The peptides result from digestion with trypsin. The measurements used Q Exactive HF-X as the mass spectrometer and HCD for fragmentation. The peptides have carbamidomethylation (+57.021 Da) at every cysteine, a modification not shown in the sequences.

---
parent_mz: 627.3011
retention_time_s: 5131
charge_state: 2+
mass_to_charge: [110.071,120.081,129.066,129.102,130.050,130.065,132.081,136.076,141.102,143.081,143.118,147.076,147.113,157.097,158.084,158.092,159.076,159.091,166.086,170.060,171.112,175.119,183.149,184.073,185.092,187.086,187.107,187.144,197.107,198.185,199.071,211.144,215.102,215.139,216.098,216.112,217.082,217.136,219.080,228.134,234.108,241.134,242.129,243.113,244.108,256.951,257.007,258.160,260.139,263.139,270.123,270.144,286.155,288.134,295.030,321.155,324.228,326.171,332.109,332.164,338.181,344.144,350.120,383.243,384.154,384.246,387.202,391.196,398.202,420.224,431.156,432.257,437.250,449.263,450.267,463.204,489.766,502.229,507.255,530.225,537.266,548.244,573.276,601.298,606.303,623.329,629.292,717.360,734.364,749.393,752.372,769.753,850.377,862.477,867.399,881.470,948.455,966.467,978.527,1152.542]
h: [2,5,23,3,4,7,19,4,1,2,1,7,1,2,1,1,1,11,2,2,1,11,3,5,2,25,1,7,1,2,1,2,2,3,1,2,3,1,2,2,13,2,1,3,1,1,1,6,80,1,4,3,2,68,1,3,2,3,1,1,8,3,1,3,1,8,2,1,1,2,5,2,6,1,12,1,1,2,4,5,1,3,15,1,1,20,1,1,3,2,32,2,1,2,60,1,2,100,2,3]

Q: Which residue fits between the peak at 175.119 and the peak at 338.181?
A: Delta = 163.062; match: tyrosine (Y) (residue mass 163.063).

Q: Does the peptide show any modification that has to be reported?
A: None.

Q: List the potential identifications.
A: TWVDEWVYR (prob. 99%)

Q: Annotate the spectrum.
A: 136.076 [imm(Y)], 158.092 [y1-NH3], 159.091 [imm(W)], 175.119 [y1], 187.107 [internal VD-CO], 215.102 [internal VD], 258.160 [internal WV-CO], 260.139 [a2], 263.139 [internal VY], 270.123 [b2-H2O], 286.155 [internal WV], 288.134 [b2], 321.155 [y2-NH3], 338.181 [y2], 344.144 [internal VDE], 387.202 [b3], 420.224 [y3-NH3], 431.156 [internal DEW], 437.250 [y3], 502.229 [b4], 530.225 [internal WVDE], 606.303 [y4-NH3], 623.329 [y4], 734.364 [y5-H2O], 752.372 [y5], 850.377 [y6-NH3], 867.399 [y6], 948.455 [y7-H2O], 966.467 [y7], 1152.542 [y8]

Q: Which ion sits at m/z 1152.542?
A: The peak at m/z 1152.542 is y8: the last 8 residues (WVDEWVYR), charge 1+.